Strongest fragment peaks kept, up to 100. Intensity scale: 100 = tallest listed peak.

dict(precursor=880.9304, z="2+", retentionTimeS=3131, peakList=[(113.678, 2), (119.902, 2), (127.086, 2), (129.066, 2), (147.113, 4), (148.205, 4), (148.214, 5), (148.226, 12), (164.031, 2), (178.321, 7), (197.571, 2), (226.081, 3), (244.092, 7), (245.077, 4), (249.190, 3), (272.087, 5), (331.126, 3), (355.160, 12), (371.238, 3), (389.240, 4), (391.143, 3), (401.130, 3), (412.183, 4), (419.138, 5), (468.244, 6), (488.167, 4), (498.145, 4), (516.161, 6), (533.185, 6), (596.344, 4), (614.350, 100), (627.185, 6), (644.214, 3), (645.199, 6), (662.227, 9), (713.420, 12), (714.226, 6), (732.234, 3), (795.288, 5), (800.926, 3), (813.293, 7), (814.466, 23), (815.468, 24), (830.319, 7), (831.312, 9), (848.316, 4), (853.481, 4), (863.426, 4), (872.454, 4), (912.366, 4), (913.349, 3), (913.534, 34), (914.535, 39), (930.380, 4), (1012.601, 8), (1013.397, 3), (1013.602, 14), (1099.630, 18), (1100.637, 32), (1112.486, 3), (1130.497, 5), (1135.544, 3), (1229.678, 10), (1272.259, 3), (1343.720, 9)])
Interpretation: SSDENESVVTVPGAEIK (0.99)
PTMs: none
Chemical formula: C73H121N19O31
Share of listed intensity explained: 67%
Interpreted peaks:
147.113 y1
389.240 y3
614.350 y6
713.420 y7
814.466 y8
913.534 y9
1012.601 y10
1099.630 y11
419.138 b4
533.185 b5
662.227 b6
848.316 b8
596.344 y6-H2O
272.087 b3-H2O
401.130 b4-H2O
516.161 b5-NH3
644.214 b6-H2O
645.199 b6-NH3
732.234 b7-NH3
830.319 b8-H2O
930.380 b9-NH3
1130.497 b11-NH3
391.143 a4
129.066 int(GA)
226.081 int(EN-H2O)
244.092 int(EN)
245.077 int(DE)
331.126 int(NES)
355.160 int(PGAE)
468.244 int(PGAEI)
815.468 y8 isotope
914.535 y9 isotope

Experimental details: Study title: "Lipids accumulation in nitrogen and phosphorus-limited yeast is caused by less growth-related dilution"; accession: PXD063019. Species listed for the study: Yarrowia lipolytica and Rhodotorula toruloides. Proteins were cut into peptides with trypsin. The technique used to fragment the peptides was HCD.